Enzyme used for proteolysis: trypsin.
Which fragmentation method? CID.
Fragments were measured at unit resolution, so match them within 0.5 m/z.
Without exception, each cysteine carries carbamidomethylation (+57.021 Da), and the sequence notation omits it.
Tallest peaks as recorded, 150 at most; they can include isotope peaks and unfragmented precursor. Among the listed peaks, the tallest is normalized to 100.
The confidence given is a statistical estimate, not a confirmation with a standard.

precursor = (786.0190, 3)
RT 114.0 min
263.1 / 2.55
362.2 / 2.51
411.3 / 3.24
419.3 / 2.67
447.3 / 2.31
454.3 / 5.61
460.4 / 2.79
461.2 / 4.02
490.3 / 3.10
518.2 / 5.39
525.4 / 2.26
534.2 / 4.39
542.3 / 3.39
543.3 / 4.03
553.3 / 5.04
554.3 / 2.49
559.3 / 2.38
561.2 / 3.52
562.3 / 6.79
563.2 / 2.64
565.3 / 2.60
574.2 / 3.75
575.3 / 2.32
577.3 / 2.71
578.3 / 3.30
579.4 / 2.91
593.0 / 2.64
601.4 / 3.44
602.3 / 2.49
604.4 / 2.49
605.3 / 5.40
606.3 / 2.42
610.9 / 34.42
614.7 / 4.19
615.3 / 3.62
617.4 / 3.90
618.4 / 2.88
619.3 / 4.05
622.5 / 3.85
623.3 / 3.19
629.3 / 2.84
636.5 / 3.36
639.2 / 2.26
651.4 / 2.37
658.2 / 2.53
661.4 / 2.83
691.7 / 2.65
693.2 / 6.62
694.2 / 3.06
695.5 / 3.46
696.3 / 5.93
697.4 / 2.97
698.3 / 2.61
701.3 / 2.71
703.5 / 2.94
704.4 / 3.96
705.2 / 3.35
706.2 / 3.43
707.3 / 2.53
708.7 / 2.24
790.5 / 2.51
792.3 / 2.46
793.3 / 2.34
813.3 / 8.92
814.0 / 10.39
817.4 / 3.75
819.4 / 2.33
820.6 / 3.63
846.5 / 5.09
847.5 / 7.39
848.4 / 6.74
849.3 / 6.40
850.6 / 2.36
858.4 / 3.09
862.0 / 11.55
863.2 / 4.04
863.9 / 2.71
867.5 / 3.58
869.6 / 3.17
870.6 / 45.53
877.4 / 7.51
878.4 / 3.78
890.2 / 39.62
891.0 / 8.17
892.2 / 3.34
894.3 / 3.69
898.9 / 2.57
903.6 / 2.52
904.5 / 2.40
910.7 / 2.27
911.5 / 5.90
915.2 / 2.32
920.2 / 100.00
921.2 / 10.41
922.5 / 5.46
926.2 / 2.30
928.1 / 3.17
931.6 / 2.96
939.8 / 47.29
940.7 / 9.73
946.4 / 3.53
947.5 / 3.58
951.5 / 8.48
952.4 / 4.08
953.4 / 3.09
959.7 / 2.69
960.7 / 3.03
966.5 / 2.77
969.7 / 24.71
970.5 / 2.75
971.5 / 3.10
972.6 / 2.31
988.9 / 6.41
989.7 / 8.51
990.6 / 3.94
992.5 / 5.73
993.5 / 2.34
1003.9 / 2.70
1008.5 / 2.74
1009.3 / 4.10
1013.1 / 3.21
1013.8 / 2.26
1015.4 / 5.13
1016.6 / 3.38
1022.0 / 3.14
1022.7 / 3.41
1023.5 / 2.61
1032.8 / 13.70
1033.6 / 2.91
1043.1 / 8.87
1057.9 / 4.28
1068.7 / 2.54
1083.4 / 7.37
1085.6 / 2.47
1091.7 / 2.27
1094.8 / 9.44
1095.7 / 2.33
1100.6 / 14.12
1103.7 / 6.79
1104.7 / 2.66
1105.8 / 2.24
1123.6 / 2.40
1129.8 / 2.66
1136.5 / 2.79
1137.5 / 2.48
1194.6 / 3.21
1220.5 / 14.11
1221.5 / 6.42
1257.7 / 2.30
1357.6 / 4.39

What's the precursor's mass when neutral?
From (m/z − 1.00728) × 3 we get 2355.035 Da.

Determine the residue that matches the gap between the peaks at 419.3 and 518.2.
A gap of 98.9 fits valine (V), residue mass 99.1.

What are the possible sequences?
1. GVDM(ox)VVNYELPMDSESYVHR (probable)

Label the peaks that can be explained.
y15²⁺ at 920.2, y14²⁺ at 870.6, y10²⁺ at 610.9, y16²⁺ at 969.7, y18²⁺ at 1100.6, y10 at 1220.5, y13²⁺ at 813.3, y17²⁺ at 1043.1, y10 13C at 1221.5, y8 at 992.5, b5 at 518.2, y3 at 411.3, y5 at 661.4, b10 at 1136.5, b4 at 419.3, b10 13C at 1137.5, y8 13C at 993.5